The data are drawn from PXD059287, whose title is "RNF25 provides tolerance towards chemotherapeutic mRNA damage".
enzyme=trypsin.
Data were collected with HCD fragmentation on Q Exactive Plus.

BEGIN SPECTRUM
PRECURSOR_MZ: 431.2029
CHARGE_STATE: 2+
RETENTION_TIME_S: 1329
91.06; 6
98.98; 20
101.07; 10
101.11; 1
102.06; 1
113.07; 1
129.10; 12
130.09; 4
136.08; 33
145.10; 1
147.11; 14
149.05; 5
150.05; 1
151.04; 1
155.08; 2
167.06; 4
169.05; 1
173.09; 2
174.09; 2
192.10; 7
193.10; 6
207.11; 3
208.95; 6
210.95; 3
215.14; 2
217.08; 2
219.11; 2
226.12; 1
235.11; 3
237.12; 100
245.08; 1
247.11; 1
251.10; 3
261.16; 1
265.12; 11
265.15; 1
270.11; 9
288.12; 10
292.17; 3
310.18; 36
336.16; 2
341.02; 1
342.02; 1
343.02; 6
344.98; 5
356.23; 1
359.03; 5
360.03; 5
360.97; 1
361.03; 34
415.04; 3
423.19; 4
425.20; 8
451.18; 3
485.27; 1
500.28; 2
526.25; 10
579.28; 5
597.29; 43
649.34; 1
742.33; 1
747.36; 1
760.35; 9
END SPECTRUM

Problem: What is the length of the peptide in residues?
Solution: The peptide is 7 residues long.

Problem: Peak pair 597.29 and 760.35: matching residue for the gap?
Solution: Delta = 163.06; match: tyrosine (Y) (residue mass 163.06).

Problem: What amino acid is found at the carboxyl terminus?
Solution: Lysine, i.e. K.

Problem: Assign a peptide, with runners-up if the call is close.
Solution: TYATDYK, probability 99%

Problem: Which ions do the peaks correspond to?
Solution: 147.11: y1; 310.18: y2; 425.20: y3; 526.25: y4; 597.29: y5; 760.35: y6; 265.12: b2; 336.16: b3; 129.10: y1-H2O; 130.09: y1-NH3; 292.17: y2-H2O; 579.28: y5-H2O; 247.11: b2-H2O; 237.12: a2; 145.10: AT-CO internal; 155.08: AT-H2O internal; 173.09: AT internal; 207.11: YA-CO internal; 217.08: TD internal; 235.11: YA internal; 270.11: ATD-H2O internal; 288.12: ATD internal; 451.18: YATD internal; 101.11: imm K; 136.08: imm Y